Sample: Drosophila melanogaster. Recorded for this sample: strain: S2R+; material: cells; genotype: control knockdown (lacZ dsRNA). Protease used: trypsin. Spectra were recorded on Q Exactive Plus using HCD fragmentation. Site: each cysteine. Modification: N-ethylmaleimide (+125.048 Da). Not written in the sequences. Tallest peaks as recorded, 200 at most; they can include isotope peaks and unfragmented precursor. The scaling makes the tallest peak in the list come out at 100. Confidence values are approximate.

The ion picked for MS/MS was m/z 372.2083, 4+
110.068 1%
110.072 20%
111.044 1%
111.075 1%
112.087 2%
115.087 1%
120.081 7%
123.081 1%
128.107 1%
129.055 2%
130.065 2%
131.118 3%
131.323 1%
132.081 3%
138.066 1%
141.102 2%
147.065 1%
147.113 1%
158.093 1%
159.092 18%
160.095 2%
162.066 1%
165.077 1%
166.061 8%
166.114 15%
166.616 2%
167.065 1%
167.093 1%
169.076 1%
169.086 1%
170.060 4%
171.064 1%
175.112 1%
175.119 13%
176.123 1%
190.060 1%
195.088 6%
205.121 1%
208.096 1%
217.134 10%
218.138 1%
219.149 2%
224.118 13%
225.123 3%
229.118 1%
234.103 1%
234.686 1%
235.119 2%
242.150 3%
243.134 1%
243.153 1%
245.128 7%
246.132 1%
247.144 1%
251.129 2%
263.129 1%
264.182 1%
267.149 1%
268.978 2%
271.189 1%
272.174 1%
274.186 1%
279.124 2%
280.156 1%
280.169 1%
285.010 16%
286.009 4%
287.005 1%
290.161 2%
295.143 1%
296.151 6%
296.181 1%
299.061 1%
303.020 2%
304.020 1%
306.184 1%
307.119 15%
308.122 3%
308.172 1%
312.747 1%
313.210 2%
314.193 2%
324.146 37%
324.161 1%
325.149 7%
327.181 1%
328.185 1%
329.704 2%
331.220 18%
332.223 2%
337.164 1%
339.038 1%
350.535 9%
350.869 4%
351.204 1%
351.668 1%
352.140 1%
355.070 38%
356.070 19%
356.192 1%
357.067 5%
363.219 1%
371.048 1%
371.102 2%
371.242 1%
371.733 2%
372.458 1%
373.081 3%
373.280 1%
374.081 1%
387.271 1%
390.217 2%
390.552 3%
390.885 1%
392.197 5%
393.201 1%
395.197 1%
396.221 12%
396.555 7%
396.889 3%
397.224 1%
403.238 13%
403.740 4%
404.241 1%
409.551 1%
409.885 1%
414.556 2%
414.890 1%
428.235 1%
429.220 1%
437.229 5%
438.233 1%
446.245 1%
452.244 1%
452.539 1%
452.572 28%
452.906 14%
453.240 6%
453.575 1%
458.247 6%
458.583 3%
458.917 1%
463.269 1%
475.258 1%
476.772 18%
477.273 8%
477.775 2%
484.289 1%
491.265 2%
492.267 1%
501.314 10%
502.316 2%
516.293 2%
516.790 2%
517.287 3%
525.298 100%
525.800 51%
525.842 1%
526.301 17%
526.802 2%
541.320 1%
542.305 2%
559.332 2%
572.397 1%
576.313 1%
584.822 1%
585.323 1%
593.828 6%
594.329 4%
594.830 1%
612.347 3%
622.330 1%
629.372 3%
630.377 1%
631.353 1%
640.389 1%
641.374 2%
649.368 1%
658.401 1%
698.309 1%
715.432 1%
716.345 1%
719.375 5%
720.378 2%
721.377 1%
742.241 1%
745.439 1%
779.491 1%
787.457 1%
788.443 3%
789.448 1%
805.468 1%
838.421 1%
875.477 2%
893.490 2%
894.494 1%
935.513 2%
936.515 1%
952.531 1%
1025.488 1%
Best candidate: IWHPFFVLDRR
How sure: 0.99
PTMs: none
Formula: C73H104N20O14
Calculated mass: 1484.8041 Da
Error: +0.0 ppm
Intensity explained: 63%
Cleavages seen: 10 of 10
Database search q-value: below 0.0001
Precursor neutral mass: 1484.804 Da
Stretches of unproven order: none
Peak identities: 175.119 = y1 | 331.220 = y2 | 166.114 = y2^2 | 446.245 = y3 | 559.332 = y4 | 280.169 = y4^2 | 658.401 = y5 | 329.704 = y5^2 | 805.468 = y6 | 403.238 = y6^2 | 952.531 = y7 | 476.772 = y7^2 | 525.298 = y8^2 | 350.535 = y8^3 | 593.828 = y9^2 | 396.221 = y9^3 | 458.247 = y10^3 | 437.229 = b3 | 158.093 = y1-NH3 | 313.210 = y2-H2O | 314.193 = y2-NH3 | 428.235 = y3-H2O | 429.220 = y3-NH3 | 541.320 = y4-H2O | 542.305 = y4-NH3 | 640.389 = y5-H2O | 641.374 = y5-NH3 | 787.457 = y6-H2O | 788.443 = y6-NH3 | 935.513 = y7-NH3 | 516.293 = y8-H2O^2 | 516.790 = y8-NH3^2 | 584.822 = y9-H2O^2 | 272.174 = a2 | 217.134 = int. PF-CO | 219.149 = int. FV-CO | 229.118 = int. LD | 235.119 = int. HP | 245.128 = int. PF | 247.144 = int. FV | 267.149 = int. FF-CO | 295.143 = int. FF | 296.151 = int. WH-CO | 324.146 = int. WH | 328.185 = int. VLD | 392.197 = int. PFF | 475.258 = int. FVLD | 484.289 = int. VLDR | 491.265 = int. PFFV | 719.375 = int. PFFVLD | 110.072 = immonium H | 112.087 = immonium R-NH3 | 120.081 = immonium F | 159.092 = immonium W | 111.075 = immonium H 13C | 160.095 = immonium W 13C | 166.616 = y2^2 13C | 176.123 = y1 13C | 218.138 = int. PF-CO 13C | 246.132 = int. PF 13C | 325.149 = int. WH 13C | 332.223 = y2 13C | 350.869 = y8^3 13C | 351.204 = y8^3 13C2 | 393.201 = int. PFF 13C | 396.555 = y9^3 13C | 396.889 = y9^3 13C2 | 397.224 = y9^3 13C3 | 403.740 = y6^2 13C | 404.241 = y6^2 13C2 | 438.233 = b3 13C | 458.583 = y10^3 13C | 458.917 = y10^3 13C2 | 477.273 = y7^2 13C | 477.775 = y7^2 13C2 | 492.267 = int. PFFV 13C | 517.287 = y8-NH3^2 13C | 525.800 = y8^2 13C | 526.301 = y8^2 13C2 | 526.802 = y8^2 13C3 | 585.323 = y9-H2O^2 13C | 594.329 = y9^2 13C | 594.830 = y9^2 13C2 | 720.378 = int. PFFVLD 13C | 721.377 = int. PFFVLD 13C2 | 789.448 = y6-NH3 13C | 936.515 = y7-NH3 13C